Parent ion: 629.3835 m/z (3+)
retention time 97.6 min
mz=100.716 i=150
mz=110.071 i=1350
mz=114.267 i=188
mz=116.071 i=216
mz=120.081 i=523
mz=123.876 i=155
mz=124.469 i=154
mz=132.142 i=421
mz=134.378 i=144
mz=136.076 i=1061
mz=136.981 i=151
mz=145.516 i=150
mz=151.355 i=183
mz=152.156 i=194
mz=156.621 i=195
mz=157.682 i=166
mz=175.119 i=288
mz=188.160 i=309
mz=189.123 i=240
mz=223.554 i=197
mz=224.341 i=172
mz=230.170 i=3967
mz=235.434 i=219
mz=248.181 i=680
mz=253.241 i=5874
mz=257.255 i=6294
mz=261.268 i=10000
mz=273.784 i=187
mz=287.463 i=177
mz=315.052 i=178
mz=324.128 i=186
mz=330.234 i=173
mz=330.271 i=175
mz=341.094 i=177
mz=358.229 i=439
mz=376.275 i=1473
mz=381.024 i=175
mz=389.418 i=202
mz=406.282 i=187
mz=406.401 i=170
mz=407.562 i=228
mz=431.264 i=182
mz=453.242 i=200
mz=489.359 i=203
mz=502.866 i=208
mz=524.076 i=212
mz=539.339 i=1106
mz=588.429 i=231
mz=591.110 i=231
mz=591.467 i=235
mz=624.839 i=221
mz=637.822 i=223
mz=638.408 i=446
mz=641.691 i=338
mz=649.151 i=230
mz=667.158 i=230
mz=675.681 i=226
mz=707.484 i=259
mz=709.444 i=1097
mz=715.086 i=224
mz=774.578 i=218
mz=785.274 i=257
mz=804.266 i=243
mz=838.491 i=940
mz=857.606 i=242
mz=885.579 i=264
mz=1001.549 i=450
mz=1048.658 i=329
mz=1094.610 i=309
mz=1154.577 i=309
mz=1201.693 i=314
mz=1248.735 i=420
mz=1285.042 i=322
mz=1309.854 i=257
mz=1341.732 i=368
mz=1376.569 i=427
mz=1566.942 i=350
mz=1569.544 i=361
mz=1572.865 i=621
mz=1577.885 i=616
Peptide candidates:
  [+229.1629]-QK[+229.1629]GIYEAVYK[+229.1629] 0.99
Molecular formula: C80[13C]12H147N16[15N]3O22 | Calculated mass: 1885.1282 Da | Error: +0.3 ppm | Share of listed intensity explained: 23% | Cleavages seen: 7 of 9 | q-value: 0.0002 | Source protein: Xaa-Pro dipeptidase (MGAL_10B024948, A0A8B6H1I8) | Residues: 256-265 | Order not shown by the fragments: K2-I4
Fragment ions: cleaved tag 230.170 | y1 376.275 | y2 539.339 | y4 709.444 | immonium Y 136.076 | y5 838.491 | y6 1001.549 | y3 638.408 | b1 358.229 | b7 1248.735 | b5 1048.658 | a1 330.234

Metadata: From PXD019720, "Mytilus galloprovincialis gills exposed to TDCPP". Sample source (organism): Mytilus galloprovincialis. Recorded for this sample: run type: fraction series; material: gills; mixed conditions: control, solvent control (acetone) and TDCPP 10 µg/L at 7 and 28 days; extract: high pH reversed-phase peptide fraction; fraction: fraction 6. The proteins were cleaved with trypsin. MS/MS acquired on LTQ Orbitrap Elite.